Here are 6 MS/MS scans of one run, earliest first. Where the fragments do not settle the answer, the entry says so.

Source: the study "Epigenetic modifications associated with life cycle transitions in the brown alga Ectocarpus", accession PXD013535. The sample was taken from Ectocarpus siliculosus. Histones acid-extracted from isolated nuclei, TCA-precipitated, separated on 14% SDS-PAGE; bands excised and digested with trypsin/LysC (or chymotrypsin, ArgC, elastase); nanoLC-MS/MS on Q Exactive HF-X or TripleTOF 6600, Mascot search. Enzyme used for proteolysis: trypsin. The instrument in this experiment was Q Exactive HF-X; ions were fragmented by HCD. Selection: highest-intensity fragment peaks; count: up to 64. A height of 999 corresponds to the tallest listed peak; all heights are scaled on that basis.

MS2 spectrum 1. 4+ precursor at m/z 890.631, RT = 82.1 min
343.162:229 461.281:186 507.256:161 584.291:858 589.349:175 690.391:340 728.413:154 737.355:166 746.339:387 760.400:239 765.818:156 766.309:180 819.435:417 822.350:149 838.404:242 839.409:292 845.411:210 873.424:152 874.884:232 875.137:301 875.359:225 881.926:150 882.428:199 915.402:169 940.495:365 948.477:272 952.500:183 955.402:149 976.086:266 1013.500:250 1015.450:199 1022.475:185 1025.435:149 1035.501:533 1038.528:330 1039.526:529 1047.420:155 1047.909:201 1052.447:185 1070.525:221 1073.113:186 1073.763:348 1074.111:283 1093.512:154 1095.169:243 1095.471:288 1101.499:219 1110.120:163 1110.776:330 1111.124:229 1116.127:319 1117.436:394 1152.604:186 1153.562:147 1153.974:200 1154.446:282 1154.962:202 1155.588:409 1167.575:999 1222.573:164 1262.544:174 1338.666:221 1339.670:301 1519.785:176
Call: NVEGSFPGDFTLGGNPFGSSWDAM(ox)SEETQASKR plus a calcium ion in place of two protons (+37.947 Da), site not determined
How sure: 0.30
Competing matches: NVEGSFPGDFTLGGNPFGSSW(ox)DAMSEETQASKR + a calcium ion in place of two protons (+37.947 Da) (site open) (0.05)
Observed mass: 3558.495 Da
Fragment matches for the first candidate:
ion	m/z
b_3	343.162
y_4	461.281
y_5	589.349
y_6	690.391
y_7	819.435
y_8	948.477
y_27+++	976.086
y_18++	1015.450
y_9	1035.501
y_30+++	1073.113
y_31+++	1116.127

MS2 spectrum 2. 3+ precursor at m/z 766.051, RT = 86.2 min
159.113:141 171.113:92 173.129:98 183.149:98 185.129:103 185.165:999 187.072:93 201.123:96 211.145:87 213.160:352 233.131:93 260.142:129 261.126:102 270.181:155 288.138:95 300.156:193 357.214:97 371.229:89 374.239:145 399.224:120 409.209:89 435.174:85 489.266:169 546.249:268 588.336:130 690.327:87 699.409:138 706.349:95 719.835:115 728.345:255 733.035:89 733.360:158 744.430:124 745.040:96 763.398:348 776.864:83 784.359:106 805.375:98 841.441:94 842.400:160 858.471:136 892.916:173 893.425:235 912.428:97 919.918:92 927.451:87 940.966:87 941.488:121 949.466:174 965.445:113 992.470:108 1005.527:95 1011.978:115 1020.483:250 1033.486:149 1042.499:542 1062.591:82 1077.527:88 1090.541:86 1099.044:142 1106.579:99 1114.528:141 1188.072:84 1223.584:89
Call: VLGELTVEPDVTFNGVVDQVK with a calcium ion in place of two protons (+37.947 Da); the site is not settled
How sure: 0.90
Competing matches: n/a
From protein: Asn/thr-rich large protein family protein (Esi_0024_0055, D8LJ44)
Observed mass: 2295.131 Da
Fragment matches:
ion	m/z
internal LG	171.113
internal TV-CO	173.129
a_2	185.165
internal GE	187.072
internal TV	201.123
b_2	213.160
b_3	270.181
internal LGE	300.156
y_3-NH3	357.214
a_4	371.229
y_3	374.239
b_4	399.224
y_4	489.266
y_5	588.336
y_13-NH3++	719.835
y_13++	728.345
y_7	744.430
y_14-NH3++	784.359
y_8-NH3	841.441
y_15++	842.400
y_8	858.471
y_16++	892.916
y_16++ 13C	893.425
y_17++	949.466
y_9	1005.527
y_19-H2O++	1033.486
y_19++	1042.499
y_20++	1099.044
y_10	1106.579

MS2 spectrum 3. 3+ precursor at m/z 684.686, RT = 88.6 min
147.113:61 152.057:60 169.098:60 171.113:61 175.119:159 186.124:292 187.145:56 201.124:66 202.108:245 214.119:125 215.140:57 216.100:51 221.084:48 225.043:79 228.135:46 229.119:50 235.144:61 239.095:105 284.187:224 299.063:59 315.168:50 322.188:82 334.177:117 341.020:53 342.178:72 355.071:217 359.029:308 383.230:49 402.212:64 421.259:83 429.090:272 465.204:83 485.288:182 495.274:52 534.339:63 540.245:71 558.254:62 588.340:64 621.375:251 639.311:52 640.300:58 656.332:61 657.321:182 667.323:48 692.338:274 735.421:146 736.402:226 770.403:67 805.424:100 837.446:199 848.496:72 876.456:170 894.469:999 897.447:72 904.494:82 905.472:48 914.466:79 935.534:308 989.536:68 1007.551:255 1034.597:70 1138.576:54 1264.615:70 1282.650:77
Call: NVQSQ(deam)VIGSMIGTDSIVFR
How sure: 0.90
Competing matches: NVQ(deam)SQVIGSMIGTDSIVFR (0.05)
Theoretical neutral mass: 2051.0357 Da
Explained intensity: 51%
From protein: Pyruvate kinase (Esi_0349_0012, D7FYR2)
Observed mass: 2051.036 Da
Fragment matches for the first candidate:
ion	m/z
internal IG	171.113
y_1	175.119
a_2	186.124
internal SI	201.124
b_2	214.119
internal QS	216.100
internal VQ	228.135
internal Q(deam)V	229.119
internal VQS	315.168
y_2	322.188
b_3	342.178
y_3	421.259
y_9-H2O++	495.274
y_4	534.339
b_5-H2O	540.245
b_5	558.254
y_5	621.375
b_6-H2O	639.311
b_6-NH3	640.300
b_6	657.321
y_6	736.402
b_7	770.403
y_7	837.446
y_8-H2O	876.456
y_8	894.469
b_9	914.466
y_9-H2O	989.536
y_9	1007.551
y_12	1282.650

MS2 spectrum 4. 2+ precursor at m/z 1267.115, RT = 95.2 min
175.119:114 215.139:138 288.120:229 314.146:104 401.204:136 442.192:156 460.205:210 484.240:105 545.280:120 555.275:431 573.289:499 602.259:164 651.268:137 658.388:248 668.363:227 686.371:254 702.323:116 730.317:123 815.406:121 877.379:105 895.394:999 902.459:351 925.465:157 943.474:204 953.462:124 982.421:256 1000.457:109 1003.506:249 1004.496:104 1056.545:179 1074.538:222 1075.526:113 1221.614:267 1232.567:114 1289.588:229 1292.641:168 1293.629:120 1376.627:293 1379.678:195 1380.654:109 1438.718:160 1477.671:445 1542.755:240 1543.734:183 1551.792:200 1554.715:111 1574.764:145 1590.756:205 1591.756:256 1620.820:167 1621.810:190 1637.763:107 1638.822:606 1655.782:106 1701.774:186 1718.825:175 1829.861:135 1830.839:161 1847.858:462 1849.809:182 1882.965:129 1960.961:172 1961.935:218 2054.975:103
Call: LTGQ(deam)TAIEQLTSGHLSPFGDGQGAF
How sure: 0.95
Competing matches: n/a
Theoretical neutral mass: 2532.2132 Da
Explained intensity: 66%
From protein: Light harvesting complex protein (LHCP29, D7FPU8)
Observed mass: 2532.215 Da
Fragment matches:
ion	m/z
b_2	215.139
internal TGQ(deam)	288.120
internal GQGA	314.146
b_4	401.204
b_5-H2O	484.240
b_6-H2O	555.275
b_6	573.289
internal PFGDGQ	602.259
y_7	651.268
b_7-H2O	668.363
b_7	686.371
b_8	815.406
y_9-H2O	877.379
y_9	895.394
b_9-H2O	925.465
b_9	943.474
y_10	982.421
b_10	1056.545
y_12	1232.567
y_13	1289.588
y_14	1376.627
b_14	1438.718
y_15	1477.671
b_15	1551.792
y_16	1590.756
y_16 13C	1591.756
b_16-H2O	1620.820
b_16-NH3	1621.810
b_16	1638.822
y_17-NH3	1701.774
y_17	1718.825
y_18-H2O	1829.861
y_18-NH3	1830.839
y_18	1847.858
b_18	1882.965
y_19	1960.961
b_20	2054.975

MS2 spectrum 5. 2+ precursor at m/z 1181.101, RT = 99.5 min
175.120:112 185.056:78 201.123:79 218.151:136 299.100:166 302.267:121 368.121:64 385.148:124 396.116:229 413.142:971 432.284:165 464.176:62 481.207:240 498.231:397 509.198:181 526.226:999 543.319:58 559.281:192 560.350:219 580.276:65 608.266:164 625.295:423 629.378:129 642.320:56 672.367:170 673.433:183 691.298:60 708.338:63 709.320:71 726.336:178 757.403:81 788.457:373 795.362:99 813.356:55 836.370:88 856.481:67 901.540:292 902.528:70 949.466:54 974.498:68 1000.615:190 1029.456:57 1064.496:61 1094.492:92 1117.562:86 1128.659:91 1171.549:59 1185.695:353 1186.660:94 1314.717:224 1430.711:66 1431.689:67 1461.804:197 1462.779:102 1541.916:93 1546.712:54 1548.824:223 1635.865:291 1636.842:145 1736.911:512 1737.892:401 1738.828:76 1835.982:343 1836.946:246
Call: SN(-nh3)NNIVTSSFEGQVIDIQTLAK
How sure: 0.50
Competing matches: SNN(-nh3)NIVTSSFEGQVIDIQTLAK (0.15); SNNN(-nh3)IVTSSFEGQVIDIQTLAK (0.05)
Observed mass: 2360.187 Da
Fragment matches for the first candidate:
ion	m/z
b_2	185.056
y_2-NH3	201.123
y_2	218.151
b_3	299.100
a_4	385.148
b_4-NH3	396.116
b_4	413.142
y_4	432.284
a_5	498.231
b_5-NH3	509.198
b_5	526.226
y_5-NH3	543.319
y_5	560.350
b_6-NH3	608.266
b_6	625.295
y_6	673.433
b_7-H2O	708.338
b_7-NH3	709.320
b_7	726.336
y_7	788.457
b_8-H2O	795.362
y_8	901.540
y_9	1000.615
b_10-H2O	1029.456
y_10	1128.659
y_11	1185.695
y_12	1314.717
y_13	1461.804
y_14	1548.824
y_15	1635.865
y_16	1736.911
y_17	1835.982

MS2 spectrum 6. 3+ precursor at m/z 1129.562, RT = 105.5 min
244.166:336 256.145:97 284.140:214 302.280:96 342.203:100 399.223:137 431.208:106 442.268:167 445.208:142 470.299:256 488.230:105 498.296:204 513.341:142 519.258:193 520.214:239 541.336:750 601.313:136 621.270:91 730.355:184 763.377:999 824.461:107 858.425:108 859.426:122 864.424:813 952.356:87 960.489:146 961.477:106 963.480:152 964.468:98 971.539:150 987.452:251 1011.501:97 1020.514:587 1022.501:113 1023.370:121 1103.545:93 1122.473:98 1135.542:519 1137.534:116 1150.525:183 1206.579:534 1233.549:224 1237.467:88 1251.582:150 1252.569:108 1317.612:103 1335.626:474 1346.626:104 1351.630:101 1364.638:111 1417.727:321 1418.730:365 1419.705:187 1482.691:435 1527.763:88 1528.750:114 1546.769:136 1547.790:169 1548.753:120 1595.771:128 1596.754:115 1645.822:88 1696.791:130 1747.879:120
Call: AKELVPWFGIEQEYTLFEADGVTPFGW(diox)PK
How sure: 0.90
Competing matches: n/a
Theoretical neutral mass: 3385.6547 Da
Explained intensity: 60%
Observed mass: 3385.664 Da
Fragment matches:
ion	m/z
y_2	244.166
internal PW-CO	256.145
internal PW	284.140
internal ELV	342.203
internal PWF	431.208
b_4	442.268
y_3-NH3	445.208
internal KELV	470.299
internal PWFG	488.230
a_5	513.341
y_4	519.258
b_5	541.336
internal PWFGI	601.313
internal PWFGIE	730.355
y_6	763.377
b_7	824.461
y_7	864.424
y_8	963.480
b_8	971.539
y_9	1020.514
y_10	1135.542
y_11	1206.579
y_12-H2O	1317.612
y_12	1335.626
y_13	1482.691
b_13	1527.763
y_14	1595.771